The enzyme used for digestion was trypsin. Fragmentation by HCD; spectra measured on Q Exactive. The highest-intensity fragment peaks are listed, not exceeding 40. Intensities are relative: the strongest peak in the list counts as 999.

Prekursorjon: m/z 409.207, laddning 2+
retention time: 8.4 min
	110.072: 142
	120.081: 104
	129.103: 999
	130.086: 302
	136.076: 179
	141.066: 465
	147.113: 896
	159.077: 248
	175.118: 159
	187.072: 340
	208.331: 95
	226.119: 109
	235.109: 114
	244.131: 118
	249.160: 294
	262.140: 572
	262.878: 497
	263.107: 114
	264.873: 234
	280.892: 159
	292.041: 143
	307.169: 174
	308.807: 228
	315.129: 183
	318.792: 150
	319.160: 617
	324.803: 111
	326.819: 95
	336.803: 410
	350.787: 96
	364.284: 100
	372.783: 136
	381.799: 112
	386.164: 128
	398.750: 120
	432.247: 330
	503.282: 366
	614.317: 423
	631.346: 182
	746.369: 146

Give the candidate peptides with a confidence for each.
1) ADQAIGDK (high, 99%)

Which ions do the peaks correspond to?
129.103 -> y1-H2O+, 130.086 -> y1-NH3+, 147.113 -> y1+, 159.077 -> a2+, 187.072 -> b2+, 244.131 -> y2-H2O+, 262.140 -> y2+, 307.169 -> y6-H2O++, 315.129 -> b3+, 319.160 -> y3+, 386.164 -> b4+, 432.247 -> y4+, 503.282 -> y5+, 614.317 -> y6-NH3+, 631.346 -> y6+, 746.369 -> y7+

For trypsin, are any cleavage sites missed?
There are none.